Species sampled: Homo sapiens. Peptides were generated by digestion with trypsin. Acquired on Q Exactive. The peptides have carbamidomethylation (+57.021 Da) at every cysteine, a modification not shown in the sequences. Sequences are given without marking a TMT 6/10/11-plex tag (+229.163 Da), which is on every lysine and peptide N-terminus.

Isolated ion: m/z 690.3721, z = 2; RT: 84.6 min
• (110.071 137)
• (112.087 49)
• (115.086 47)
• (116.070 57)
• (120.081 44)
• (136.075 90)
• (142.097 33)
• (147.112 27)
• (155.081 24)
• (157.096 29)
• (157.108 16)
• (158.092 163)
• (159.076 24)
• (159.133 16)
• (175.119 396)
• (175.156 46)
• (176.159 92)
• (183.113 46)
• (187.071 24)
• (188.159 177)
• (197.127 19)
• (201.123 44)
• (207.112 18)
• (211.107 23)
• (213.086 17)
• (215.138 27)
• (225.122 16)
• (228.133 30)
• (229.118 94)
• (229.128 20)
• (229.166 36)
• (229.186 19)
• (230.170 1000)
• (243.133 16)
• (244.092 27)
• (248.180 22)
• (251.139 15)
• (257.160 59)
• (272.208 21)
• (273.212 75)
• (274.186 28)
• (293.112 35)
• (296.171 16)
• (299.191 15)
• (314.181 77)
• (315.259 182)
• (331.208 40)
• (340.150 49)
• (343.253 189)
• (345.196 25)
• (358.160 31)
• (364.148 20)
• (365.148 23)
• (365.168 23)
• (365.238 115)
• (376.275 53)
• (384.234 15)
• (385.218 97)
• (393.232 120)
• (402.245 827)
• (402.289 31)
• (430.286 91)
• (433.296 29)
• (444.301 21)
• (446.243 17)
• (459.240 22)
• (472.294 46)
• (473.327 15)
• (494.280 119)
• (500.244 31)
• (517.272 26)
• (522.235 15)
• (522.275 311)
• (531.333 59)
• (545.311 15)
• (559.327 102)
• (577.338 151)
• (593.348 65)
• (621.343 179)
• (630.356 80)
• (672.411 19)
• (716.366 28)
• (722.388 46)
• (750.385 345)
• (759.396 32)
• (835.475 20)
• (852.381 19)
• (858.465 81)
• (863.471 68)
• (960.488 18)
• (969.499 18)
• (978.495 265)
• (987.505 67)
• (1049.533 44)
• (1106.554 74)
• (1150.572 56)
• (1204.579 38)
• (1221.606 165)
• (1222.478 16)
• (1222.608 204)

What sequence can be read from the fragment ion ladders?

The precursor at m/z 690.3721 with charge 2+ has a neutral mass of 1378.730 Da.

y ions: C-terminus first, starting mass water plus a proton (19.018):
y1 175.119: +156.101 = R
y2 274.186: +99.067 = V
y3 331.208: +57.022 = G
y4 402.245: +71.037 = A
y5 517.272: +115.027 = D
y6 630.356: +113.084 = L/I
y7 759.396: +129.040 = E
y8 858.465: +99.069 = V
y9 987.505: +129.040 = E
Taking the last y ion from MH+ leaves 392.23 = Y with the terminal +229.16

b ladder from the N-terminus, baseline proton = 1.007:
b1 393.232: +392.225 = Y with the terminal +229.16
b2 522.275: +129.043 = E
b3 621.343: +99.068 = V
b4 750.385: +129.042 = E
b5 863.471: +113.086 = L/I
b6 978.495: +115.024 = D
b7 1049.533: +71.038 = A
b8 1106.554: +57.021 = G
Subtract the last b ion from the whole peptide (MH+, less water): 255.17 = a mass that would fit R + V

Sequence matched: YEVELDAGVR (theoretical mass 1378.730 Da). The mass differences alone cannot distinguish L from I.

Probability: 99%
Interpreted peaks: y1 175.119; y2 274.186; y3 331.208; y4 402.245; y5 517.272; y6 630.356; y7 759.396; y8 858.465; y9 987.505; b1 393.232; b2 522.275; b3 621.343; b4 750.385; b5 863.471; b6 978.495; b7 1049.533; b8 1106.554; y1-H2O 157.108; y1-NH3 158.092; y2-NH3 257.160; y3-NH3 314.181; y4-H2O 384.234; y4-NH3 385.218; y5-NH3 500.244; y9-H2O 969.499; b6-H2O 960.488; a1 365.238; a2 494.280; a3 593.348; a4 722.388; a5 835.475; internal GV 157.096; internal DA-CO 159.076; internal DA 187.071; internal EV-CO 201.123; internal EV-H2O 211.107; internal EL-CO 215.138; internal EL-H2O 225.122; internal AGV 228.133; internal EV 229.118; internal EL 243.133; internal DAG 244.092; internal EVE-H2O 340.150; internal EVE 358.160; immonium R-NH3 112.087; immonium Y 136.075; tag ion 230.170